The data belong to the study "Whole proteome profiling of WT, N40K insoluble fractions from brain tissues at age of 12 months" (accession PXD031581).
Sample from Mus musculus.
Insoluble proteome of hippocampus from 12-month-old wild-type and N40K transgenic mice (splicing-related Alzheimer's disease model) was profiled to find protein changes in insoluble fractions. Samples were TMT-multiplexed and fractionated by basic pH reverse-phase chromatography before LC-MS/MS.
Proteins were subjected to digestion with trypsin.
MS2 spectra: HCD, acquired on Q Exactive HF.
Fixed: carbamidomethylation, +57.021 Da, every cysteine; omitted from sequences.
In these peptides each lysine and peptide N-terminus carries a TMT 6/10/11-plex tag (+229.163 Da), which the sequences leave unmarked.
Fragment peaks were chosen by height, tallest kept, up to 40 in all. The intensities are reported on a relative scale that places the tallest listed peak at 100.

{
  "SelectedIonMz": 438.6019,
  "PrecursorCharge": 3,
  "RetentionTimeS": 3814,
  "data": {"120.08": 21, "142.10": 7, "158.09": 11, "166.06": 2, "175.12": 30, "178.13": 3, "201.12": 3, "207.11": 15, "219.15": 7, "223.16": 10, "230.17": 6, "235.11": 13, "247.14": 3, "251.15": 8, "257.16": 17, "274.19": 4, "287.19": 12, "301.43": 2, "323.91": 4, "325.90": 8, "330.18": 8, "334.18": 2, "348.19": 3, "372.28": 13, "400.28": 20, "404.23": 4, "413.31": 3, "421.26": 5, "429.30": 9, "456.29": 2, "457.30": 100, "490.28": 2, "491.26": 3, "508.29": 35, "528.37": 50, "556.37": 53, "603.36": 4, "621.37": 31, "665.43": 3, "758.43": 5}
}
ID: GLGVHLSFVR (very high)
Mods: only the fixed ones; Elemental formula: C58[13C]4H101N16[15N]O14; Precursor mass error: +1.5 ppm; Intensity explained: 94%; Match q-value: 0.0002; Neutral mass: 1312.784 Da; Residues the ladder does not order: none
Annotated peaks:
  120.08 Imm-F
  158.09 y1-NH3+
  175.12 y1+
  201.12 int. LS
  207.11 int. SF-CO
  219.15 int. FV-CO
  223.16 int. HL-CO
  230.17 intact tag
  235.11 int. SF
  247.14 int. FV
  251.15 int. HL
  257.16 y2-NH3+
  274.19 y2+
  287.19 b1+
  330.18 int. LSF-H2O
  334.18 int. SFV
  348.19 int. LSF
  372.28 a2+
  400.28 b2+
  404.23 y3-NH3+
  421.26 y3+
  429.30 a3+
  457.30 b3+
  490.28 y4-H2O+
  491.26 y4-NH3+
  508.29 y4+
  528.37 a4+
  556.37 b4+
  603.36 y5-H2O+
  621.37 y5+
  758.43 y6+